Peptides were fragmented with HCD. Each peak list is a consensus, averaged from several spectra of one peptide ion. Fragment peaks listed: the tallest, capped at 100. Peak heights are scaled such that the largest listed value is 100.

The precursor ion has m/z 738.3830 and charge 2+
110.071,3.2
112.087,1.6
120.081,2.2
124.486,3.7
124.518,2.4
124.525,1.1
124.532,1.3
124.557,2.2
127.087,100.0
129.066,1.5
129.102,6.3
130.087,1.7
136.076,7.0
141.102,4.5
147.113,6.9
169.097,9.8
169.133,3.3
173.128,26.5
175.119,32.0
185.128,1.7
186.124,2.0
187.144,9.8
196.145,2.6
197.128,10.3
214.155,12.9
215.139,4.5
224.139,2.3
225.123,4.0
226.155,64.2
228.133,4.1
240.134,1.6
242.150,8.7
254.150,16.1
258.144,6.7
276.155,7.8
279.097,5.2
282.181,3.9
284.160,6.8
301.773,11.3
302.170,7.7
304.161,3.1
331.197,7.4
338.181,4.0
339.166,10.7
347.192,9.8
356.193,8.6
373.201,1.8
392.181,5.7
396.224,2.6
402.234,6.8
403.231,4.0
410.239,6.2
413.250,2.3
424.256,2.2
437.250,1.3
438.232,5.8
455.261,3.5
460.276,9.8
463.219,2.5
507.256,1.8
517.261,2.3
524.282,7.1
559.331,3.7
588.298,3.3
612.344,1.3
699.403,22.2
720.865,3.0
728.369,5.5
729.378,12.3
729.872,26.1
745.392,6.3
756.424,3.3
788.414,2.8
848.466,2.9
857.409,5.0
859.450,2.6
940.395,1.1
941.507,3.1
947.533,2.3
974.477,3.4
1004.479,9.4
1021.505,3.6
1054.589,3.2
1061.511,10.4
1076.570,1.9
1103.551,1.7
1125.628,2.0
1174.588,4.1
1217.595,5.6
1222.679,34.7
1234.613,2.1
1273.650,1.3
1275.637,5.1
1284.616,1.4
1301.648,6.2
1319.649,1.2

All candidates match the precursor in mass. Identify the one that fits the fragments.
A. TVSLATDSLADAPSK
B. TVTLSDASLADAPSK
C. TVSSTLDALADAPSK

(B)

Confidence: confident, 99%
Labelled peaks: 147.113 = y(1) | 331.197 = y(3) | 402.234 = y(4) | 517.261 = y(5) | 588.298 = y(6) | 788.414 = y(8) | 859.450 = y(9) | 974.477 = y(10) | 1061.511 = y(11) | 1174.588 = y(12) | 1275.637 = y(13) | 302.170 = b(3) | 129.102 = y(1)-H2O | 130.087 = y(1)-NH3 | 284.160 = b(3)-H2O | 173.128 = a(2) | 729.378 = parent-H2O++ | 729.872 = parent-NH3++
Probable second peptide in the scan: QLNVFEGERVER/2 at m/z 738.38, with 175.119 = y(1) | 242.150 = b(2) | 304.161 = y(2) | 356.193 = b(3) | 403.231 = y(3) | 455.261 = b(4) | 559.331 = y(4) | 745.392 = y(6) | 1021.505 = y(8) | 1234.613 = y(10) | 1301.648 = b(11)